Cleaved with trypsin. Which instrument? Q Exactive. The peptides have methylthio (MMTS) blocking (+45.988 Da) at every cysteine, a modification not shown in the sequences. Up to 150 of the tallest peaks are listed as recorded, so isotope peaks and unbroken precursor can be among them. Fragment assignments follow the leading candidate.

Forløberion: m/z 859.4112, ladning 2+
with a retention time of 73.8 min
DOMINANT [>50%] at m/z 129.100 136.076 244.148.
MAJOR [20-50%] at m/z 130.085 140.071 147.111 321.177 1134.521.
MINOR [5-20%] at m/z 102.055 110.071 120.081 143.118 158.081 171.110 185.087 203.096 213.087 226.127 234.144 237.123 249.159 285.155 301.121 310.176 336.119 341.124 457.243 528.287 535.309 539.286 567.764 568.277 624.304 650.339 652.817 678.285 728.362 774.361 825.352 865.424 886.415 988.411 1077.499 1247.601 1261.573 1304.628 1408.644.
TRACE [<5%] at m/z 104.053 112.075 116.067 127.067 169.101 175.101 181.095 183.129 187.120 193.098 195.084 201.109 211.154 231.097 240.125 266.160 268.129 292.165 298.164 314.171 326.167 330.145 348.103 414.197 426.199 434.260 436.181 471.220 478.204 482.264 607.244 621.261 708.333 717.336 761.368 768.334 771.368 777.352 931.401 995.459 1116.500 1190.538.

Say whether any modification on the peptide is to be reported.
The answer is no.

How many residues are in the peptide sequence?
A total of 16 residues.

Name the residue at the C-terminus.
K (lysine).

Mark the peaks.
102.055 imm E | 110.071 imm H | 120.081 imm F | 129.100 y1-H2O | 130.085 y1-NH3 | 136.076 imm Y | 143.118 a2 | 147.111 y1 | 171.110 b2 | 213.087 internal PD | 268.129 b3-NH3 | 285.155 b3 | 292.165 y2-H2O | 310.176 y2 | 414.197 b4 | 457.243 y3 | 471.220 b5 | 528.287 y4 | 567.764 y10 2+ | 621.261 internal PDHAEA | 624.304 y11 2+ | 652.817 y12 2+ | 708.333 y13-H2O 2+ | 717.336 y13 2+ | 728.362 y6 | 774.361 y14 2+ | 777.352 b15-H2O 2+ | 865.424 y7 | 1077.499 y9 | 1116.500 y10-H2O | 1134.521 y10 | 1190.538 b12 | 1247.601 y11 | 1261.573 b13 | 1304.628 y12 | 1408.644 b14

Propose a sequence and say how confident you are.
1. GLNEGLGPDHAEAFYK: near certain, 99%